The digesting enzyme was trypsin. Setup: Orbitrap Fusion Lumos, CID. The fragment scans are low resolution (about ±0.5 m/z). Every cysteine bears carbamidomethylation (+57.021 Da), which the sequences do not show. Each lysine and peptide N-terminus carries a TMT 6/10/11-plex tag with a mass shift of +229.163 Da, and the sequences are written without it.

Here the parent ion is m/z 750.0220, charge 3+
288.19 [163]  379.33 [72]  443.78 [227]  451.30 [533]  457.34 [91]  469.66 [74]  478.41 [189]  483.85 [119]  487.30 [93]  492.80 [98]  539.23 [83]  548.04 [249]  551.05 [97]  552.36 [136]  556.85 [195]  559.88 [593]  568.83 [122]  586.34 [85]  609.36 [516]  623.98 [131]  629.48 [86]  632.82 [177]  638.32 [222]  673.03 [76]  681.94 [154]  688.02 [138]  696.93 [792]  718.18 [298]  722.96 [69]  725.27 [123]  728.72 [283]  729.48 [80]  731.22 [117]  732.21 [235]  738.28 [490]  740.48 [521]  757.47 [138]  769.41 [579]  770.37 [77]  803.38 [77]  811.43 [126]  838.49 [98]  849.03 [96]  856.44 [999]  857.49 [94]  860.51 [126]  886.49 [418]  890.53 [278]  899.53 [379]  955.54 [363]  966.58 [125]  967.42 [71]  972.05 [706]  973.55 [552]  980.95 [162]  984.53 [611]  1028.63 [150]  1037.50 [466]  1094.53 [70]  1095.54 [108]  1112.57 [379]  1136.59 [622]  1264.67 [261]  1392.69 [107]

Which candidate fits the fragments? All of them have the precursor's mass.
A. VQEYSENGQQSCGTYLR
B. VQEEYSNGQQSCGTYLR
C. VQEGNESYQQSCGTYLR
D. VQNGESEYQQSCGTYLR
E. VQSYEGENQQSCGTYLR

Option C, VQEGNESYQQSCGTYLR. Matched fragment ions of the b and y series: 15 for A, 15 for B, 21 for C, 17 for D and 14 for E.

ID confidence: firm
Explained peaks:
y2: 288.19
y3: 451.30
y4: 552.36
y5: 609.36
y6: 769.41
y7: 856.44
y8: 984.53
y8 2+: 492.80
y9: 1112.57
y9 2+: 556.85
y10 2+: 638.32
y11 2+: 681.94
y13 2+: 803.38
b2: 457.34
b3: 586.34
b5: 757.47
b5 2+: 379.33
b6: 886.49
b6 2+: 443.78
b7: 973.55
b7 2+: 487.30
b8: 1136.59
b8 2+: 568.83
b9: 1264.67
b9 2+: 632.82
b10: 1392.69
b10 2+: 696.93
b11 2+: 740.48
b13 2+: 849.03
b14 2+: 899.53
b15 2+: 980.95
b16 2+: 1037.50
y7-H2O: 838.49
y8-H2O 2+: 483.85
y9-H2O: 1094.53
y9-NH3: 1095.54
y9-H2O 2+: 548.04
y10-H2O 2+: 629.48
y11-H2O 2+: 673.03
b7-H2O: 955.54
b8-H2O 2+: 559.88
b9-H2O 2+: 623.98
b10-H2O 2+: 688.02
b12-H2O 2+: 811.43
b14-H2O 2+: 890.53
b15-H2O 2+: 972.05
b16-H2O 2+: 1028.63
y6 isotope: 770.37
y7 isotope: 857.49